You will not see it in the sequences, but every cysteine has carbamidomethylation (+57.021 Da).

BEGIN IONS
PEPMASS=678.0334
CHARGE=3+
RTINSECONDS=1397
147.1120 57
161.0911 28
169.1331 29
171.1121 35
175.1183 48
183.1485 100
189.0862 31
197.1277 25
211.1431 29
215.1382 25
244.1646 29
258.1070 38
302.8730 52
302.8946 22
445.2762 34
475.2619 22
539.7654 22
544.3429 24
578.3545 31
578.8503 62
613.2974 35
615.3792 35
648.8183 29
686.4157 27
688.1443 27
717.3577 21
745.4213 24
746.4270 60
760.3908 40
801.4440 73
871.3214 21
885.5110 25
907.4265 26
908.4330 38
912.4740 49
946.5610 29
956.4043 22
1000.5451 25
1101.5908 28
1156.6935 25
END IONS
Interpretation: TSSVTLQTITAQN[Deamidated]AAVQAVK (very likely, 90%)
Formula: C86H150N24O32
Calculated monoisotopic mass: 2031.0848 Da
Error: -3.2 ppm
Explained intensity: 32%
Bonds covered: 9 of 19
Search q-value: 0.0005
Protein match: MICOS complex subunit Mic60 (Immt, Q8CAQ8)
Protein positions: 230-249
Taxon: Mus musculus
Neutral mass: 2031.078 Da
Assigned peaks: 147.1120: y1, 161.0911: a2, 189.0862: b2, 258.1070: b3-H2O, 445.2762: y4, 544.3429: y5, 615.3792: y6, 686.4157: y7, 801.4440: y8, 912.4740: y9-NH3, 1000.5451: y10, 1101.5908: y11

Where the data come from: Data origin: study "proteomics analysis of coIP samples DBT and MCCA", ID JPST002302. The sample was taken from Mus musculus. Proteolytic enzyme: trypsin. These are HCD spectra acquired on Q Exactive.